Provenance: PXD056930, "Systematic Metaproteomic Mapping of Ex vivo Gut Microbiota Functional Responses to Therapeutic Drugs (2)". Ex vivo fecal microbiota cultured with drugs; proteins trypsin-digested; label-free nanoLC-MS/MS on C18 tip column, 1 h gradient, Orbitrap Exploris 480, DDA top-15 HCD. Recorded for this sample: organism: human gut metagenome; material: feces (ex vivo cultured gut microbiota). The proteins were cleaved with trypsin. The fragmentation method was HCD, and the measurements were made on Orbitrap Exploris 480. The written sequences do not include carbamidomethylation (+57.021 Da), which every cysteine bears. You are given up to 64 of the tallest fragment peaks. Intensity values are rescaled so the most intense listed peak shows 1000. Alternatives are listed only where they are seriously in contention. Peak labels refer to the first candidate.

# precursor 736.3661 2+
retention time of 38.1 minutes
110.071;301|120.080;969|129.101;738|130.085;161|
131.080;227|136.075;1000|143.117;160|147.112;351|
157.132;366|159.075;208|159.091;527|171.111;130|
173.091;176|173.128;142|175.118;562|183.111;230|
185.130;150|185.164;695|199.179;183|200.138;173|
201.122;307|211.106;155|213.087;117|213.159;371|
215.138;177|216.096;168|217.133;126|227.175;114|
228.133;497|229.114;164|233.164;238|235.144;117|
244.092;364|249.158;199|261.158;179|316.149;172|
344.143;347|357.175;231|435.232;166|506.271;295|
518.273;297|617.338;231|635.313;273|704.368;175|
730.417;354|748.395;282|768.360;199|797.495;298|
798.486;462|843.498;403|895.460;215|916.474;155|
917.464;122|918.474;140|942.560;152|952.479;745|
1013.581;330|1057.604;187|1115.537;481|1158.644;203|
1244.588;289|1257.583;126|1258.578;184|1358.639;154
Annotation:
175.118: y1 +R
435.232: y3 +PY
506.271: y4 +A
748.395: y6 +VE[Methyl]
895.460: y7 +F
952.479: y8 +G
1115.537: y9 +Y
1244.588: y10 +E
1358.639: y11 +N
228.133: b2 +IN
357.175: b3 +E
211.106: b2-NH3
200.138: a2
120.080: imm(F)
136.075: imm(Y)
First choice: INEYGFVE[Methyl]APYR (50%) or another sequence or form (50%)
Observed mass: 1470.718 Da